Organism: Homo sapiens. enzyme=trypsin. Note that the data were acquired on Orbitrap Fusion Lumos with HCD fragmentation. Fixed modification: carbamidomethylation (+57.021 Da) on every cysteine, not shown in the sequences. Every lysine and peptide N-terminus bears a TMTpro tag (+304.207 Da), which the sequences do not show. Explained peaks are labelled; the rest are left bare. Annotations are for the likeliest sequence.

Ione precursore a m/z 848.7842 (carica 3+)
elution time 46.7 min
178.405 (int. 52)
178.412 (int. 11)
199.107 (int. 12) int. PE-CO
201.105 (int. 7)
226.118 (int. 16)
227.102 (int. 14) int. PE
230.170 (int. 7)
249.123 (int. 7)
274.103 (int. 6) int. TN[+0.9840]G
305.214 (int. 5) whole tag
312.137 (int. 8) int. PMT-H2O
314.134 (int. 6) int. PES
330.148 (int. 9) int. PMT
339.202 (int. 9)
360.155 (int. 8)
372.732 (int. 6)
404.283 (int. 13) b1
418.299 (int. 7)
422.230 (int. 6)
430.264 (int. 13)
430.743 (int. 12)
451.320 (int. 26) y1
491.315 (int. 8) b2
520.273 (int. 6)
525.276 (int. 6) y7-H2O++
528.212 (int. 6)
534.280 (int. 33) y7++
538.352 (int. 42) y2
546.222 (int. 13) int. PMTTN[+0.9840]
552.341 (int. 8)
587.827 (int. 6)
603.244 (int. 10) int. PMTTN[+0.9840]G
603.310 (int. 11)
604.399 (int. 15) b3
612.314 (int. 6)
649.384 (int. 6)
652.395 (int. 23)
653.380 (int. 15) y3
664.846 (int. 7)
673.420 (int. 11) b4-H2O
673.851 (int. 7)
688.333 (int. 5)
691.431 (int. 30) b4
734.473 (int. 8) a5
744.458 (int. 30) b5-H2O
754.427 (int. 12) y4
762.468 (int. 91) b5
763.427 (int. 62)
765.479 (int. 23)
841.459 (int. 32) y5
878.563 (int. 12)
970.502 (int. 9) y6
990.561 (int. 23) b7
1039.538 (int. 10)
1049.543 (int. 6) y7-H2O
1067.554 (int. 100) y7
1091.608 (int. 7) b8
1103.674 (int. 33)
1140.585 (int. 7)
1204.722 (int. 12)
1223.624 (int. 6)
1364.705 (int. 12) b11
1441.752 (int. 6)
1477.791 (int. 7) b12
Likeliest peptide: VSLSAPMTTN[+0.9840]GLPESTDSK (probable, 95%)
Modifications: deamidation on N10
Monoisotopic mass: 2543.3286 Da
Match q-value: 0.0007
Precursor neutral mass: 2543.331 Da
Order not fixed by the main ion series: P6-M7, T9-G11